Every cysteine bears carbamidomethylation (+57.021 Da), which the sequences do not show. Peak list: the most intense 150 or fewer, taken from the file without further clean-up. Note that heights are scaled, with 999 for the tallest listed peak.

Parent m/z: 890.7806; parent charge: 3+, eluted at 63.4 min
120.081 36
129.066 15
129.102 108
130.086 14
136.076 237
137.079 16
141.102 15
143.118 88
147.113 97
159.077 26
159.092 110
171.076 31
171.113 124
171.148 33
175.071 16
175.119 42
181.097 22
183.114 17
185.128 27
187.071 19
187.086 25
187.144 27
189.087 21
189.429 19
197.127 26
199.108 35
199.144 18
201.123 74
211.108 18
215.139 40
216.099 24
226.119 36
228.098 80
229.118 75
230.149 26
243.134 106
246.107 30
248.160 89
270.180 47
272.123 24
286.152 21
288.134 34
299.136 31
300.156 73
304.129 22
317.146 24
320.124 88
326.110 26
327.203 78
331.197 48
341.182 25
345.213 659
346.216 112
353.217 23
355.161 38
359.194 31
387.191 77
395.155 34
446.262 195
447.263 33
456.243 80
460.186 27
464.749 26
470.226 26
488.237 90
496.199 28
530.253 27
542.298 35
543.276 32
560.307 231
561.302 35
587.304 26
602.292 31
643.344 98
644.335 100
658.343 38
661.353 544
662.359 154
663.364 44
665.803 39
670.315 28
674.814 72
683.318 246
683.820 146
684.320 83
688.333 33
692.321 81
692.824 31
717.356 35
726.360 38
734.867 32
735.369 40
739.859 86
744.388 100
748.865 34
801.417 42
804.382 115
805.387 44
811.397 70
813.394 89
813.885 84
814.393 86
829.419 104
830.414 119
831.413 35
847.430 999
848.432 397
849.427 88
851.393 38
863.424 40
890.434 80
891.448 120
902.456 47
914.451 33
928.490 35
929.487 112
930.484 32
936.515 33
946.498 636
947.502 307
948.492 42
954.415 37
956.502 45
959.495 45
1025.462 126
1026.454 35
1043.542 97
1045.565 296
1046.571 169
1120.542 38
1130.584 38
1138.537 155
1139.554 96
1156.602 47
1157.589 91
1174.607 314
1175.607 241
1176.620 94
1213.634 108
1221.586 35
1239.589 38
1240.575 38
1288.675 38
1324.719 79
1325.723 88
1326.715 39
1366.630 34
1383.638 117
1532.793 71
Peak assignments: 147.11 is y1, 248.16 is y2, 345.21 is y3, 446.26 is y4, 560.31 is y5, 661.35 is y6, 847.43 is y7, 946.50 is y8, 1045.57 is y9, 1174.61 is y10, 1532.79 is y14, 175.07 is b2, 395.16 is b4, 496.20 is b5, 954.42 is b10, 1138.54 is b12, 1239.59 is b13, 1383.64 is b15, 692.32 is b15++, 748.87 is b16++, 129.10 is y1-H2O, 130.09 is y1-NH3, 230.15 is y2-H2O, 327.20 is y3-H2O, 542.30 is y5-H2O, 543.28 is y5-NH3, 643.34 is y6-H2O, 829.42 is y7-H2O, 928.49 is y8-H2O, 464.75 is y8-H2O++, 1156.60 is y10-H2O, 1157.59 is y10-NH3, 320.12 is b3-H2O, 683.32 is b15-H2O++, 739.86 is b16-H2O++, 804.38 is b17-H2O++, 143.12 is int. GI-CO, 159.08 is int. GT, 171.08 is int. TS-H2O, 171.11 is int. GI, 171.15 is int. VV-CO, 181.10 is int. TP-H2O, 185.13 is int. AI, 187.07 is int. DA, 187.14 is int. IT-CO, 189.09 is int. TS, 197.13 is int. IT-H2O, 199.11 is int. TP, 199.14 is int. VV, 201.12 is int. EV-CO, 211.11 is int. EV-H2O, 215.14 is int. IT, 216.10 is int. TN, 228.10 is int. TSG-H2O, 229.12 is int. EV, 243.13 is int. IE, 246.11 is int. TSG, 286.15 is int. VW, 288.13 is int. WT, 299.14 is int. TNT-H2O, 300.16 is int. DAI, 317.15 is int. TNT, 359.19 is int. ITSG, 387.19 is int. SGIE, 136.08 is immonium Y, 159.09 is immonium W, 137.08 is immonium Y iso1, 346.22 is y3 iso1, 447.26 is y4 iso1, 561.30 is y5 iso1, 662.36 is y6 iso1, 663.36 is y6 iso2, 683.82 is b15-H2O++ iso1, 684.32 is b15-H2O++ iso2, 692.82 is b15++ iso1, 848.43 is y7 iso1, 849.43 is y7 iso2, 947.50 is y8 iso1, 948.49 is y8 iso2, 1046.57 is y9 iso1, 1139.55 is b12 iso1, 1175.61 is y10 iso1, 1176.62 is y10 iso2, 1240.58 is b13 iso1
Interpretation: SSYGTGTGKDAITSGIEVVWTNTPTK (0.99)
Mods: none; Molecular formula: C116H184N30O42; Calculated mass: 2669.3184 Da; Matched intensity: 75%; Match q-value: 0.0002; Species: Mycobacterium tuberculosis; Precursor neutral mass: 2669.320 Da

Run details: Sample from Mycobacterium tuberculosis TBR27. Sample conditions: material: inner membrane domain fraction; medium: Middlebrook 7H9 with OADC. Proteins were proteolysed with trypsin. Measurements were performed with Q Exactive as the instrument.